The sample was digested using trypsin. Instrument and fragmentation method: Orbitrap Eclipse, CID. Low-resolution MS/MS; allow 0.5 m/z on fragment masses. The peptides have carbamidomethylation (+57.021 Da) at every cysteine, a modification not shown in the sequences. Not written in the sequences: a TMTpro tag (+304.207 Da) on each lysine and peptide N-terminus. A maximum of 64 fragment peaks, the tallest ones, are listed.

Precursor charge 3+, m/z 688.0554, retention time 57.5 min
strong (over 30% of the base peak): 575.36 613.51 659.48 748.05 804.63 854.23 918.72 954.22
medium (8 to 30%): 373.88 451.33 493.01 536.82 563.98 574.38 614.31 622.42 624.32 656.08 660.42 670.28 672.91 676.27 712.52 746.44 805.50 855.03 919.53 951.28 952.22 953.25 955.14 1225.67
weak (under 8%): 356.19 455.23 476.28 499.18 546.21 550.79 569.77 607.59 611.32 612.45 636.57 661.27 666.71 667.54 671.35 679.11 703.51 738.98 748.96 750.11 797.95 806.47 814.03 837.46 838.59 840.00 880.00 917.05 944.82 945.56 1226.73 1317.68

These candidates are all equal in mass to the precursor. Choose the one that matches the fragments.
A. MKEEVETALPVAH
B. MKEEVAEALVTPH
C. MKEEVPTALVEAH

Choose C, MKEEVPTALVEAH.

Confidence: very high, 99%
Ion assignments:
  356.19 y3
  455.23 y4
  563.98 b4^2
  613.51 b5^2
  703.51 b7-H2O^2
  712.52 b7^2
  738.98 b8-H2O^2
  748.05 b8^2
  804.63 b9^2
  814.03 y12^2
  837.46 y8
  838.59 y8 13C
  854.23 b10^2
  918.72 b11^2
  954.22 b12^2
  1225.67 b5
  1226.73 b5 13C